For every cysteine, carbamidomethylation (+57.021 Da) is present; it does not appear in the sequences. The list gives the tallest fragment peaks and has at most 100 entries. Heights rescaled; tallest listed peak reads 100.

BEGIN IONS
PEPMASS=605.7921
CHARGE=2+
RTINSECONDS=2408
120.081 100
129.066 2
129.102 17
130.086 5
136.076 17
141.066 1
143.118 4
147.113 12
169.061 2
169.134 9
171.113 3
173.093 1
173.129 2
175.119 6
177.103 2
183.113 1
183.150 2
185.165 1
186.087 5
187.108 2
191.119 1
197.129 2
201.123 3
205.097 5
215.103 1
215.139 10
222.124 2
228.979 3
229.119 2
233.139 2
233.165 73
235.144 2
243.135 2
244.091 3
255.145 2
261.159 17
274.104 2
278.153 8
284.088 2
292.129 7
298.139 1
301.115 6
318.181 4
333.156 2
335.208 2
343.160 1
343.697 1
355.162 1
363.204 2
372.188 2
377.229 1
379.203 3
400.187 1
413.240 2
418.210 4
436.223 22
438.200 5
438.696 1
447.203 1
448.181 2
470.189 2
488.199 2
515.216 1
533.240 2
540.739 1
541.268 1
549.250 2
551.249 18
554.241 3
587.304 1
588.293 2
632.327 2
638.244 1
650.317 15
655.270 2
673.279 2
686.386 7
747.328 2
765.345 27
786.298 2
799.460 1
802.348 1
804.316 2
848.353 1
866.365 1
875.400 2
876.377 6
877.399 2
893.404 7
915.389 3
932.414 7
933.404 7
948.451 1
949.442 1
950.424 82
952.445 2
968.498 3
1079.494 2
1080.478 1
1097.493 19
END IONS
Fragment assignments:
m/z 147.113: y1 +K
m/z 278.153: y2 +M
m/z 379.203: y3 +T
m/z 436.223: y4 +G
m/z 551.249: y5 +D
m/z 650.317: y6 +V
m/z 765.345: y7 +D
m/z 893.404: y8 +Q
m/z 447.203: y8^2
m/z 950.424: y9 +G
m/z 1097.493: y10 +F
m/z 549.250: y10^2
m/z 261.159: b2 +LF
m/z 318.181: b3 +G
m/z 129.102: y1-H2O
m/z 130.086: y1-NH3
m/z 418.210: y4-H2O
m/z 533.240: y5-H2O
m/z 747.328: y7-H2O
m/z 875.400: y8-H2O
m/z 876.377: y8-NH3
m/z 438.200: y8-H2O^2
m/z 438.696: y8-NH3^2
m/z 932.414: y9-H2O
m/z 933.404: y9-NH3
m/z 540.739: y10-NH3^2
m/z 233.165: a2
m/z 177.103: int. FG-CO
m/z 186.087: int. GQ
m/z 187.108: int. DV-CO
m/z 205.097: int. FG
m/z 215.103: int. DV
m/z 244.091: int. QD
m/z 274.104: int. DGT
m/z 301.115: int. GQD
m/z 333.156: int. FGQ
m/z 343.160: int. QDV
m/z 448.181: int. FGQD
m/z 120.081: imm(F)
Putative peptide: LFGQDVDGTMK - fairly high
Monoisotopic mass: 1209.5700 Da | Mass error: -0.3 ppm | Bonds covered: 10 of 10 | Observed mass: 1209.570 Da | Residues the ladder does not order: none

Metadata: Sample conditions: organism: Metallosphaera javensis and Candidatus Micrarchaeota ARM-1; material: whole cells; treatment: co-culture with symbiont ARM-1. The proteins had been digested by trypsin. The instrument was Orbitrap Exploris 480, and the fragmentation method was HCD.